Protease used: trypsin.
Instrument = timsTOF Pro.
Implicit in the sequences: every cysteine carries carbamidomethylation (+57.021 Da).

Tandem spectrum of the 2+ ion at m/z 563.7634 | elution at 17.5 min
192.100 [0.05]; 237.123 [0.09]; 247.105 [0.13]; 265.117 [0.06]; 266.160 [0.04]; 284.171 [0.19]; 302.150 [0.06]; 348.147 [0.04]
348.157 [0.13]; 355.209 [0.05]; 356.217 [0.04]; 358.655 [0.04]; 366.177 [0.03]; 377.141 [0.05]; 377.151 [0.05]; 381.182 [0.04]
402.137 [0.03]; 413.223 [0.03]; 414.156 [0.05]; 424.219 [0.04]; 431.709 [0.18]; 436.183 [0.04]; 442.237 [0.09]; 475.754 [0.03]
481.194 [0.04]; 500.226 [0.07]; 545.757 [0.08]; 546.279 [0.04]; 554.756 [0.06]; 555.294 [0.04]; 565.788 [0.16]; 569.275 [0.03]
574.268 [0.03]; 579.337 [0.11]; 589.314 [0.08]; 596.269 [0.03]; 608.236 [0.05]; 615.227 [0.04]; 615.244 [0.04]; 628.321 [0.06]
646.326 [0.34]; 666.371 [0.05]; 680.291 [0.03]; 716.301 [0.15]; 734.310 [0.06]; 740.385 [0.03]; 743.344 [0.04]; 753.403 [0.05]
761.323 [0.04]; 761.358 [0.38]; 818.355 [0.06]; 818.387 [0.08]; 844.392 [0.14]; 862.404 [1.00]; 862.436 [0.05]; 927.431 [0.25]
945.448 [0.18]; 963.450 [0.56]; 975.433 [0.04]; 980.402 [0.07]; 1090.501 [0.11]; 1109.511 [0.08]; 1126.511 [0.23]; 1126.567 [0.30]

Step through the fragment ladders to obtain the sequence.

A precursor at m/z 563.7634 with charge 2+ means a neutral mass of 1125.512 Da.

The y ions, taken from the C-terminus, build up from water plus a proton (19.018):
y2 284.171: +265.153 = maybe H + K; order not shown
y3 355.209: +71.038 = A
y4 442.237: +87.028 = S
y5 589.314: +147.077 = F
y6 646.326: +57.012 = G
y7 761.358: +115.032 = D
y8 862.404: +101.046 = T
y9 963.450: +101.046 = T
Whole peptide (MH+) minus the last y ion: 163.07 = Y

The b ladder begins at 1.007 (a proton) and is read from the N-terminus:
b2 265.117: +264.110 = maybe T + Y; order not shown
b4 481.194: +216.077 = maybe D + T, or E + S; order not shown
b(n) 980.402: +499.208 = a gap of unknown composition
From the last b ion up to MH+ less water: 128.11 = K

Given the precursor mass, the b ion at 980.402 and the y ion at 284.171 break bonds that are 137.05 apart: H

Matched peptide: YTTDGFSAHK. Calculated mass: 1125.509 Da.

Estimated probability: 0.99
Fragment annotation: 284.171 (y2 +HK), 355.209 (y3 +A), 442.237 (y4 +S), 589.314 (y5 +F), 646.326 (y6 +G), 761.358 (y7 +D), 381.182 (y7++), 862.404 (y8 +T), 431.709 (y8++), 963.450 (y9 +T), 265.117 (b2 +YT), 481.194 (b4 +TD), 980.402 (b9), 266.160 (y2-H2O), 628.321 (y6-H2O), 743.344 (y7-H2O), 844.392 (y8-H2O), 945.448 (y9-H2O), 247.105 (b2-H2O), 348.157 (b3-H2O), 237.123 (a2), 554.756 (precursor-H2O++), 1126.511 (precursor)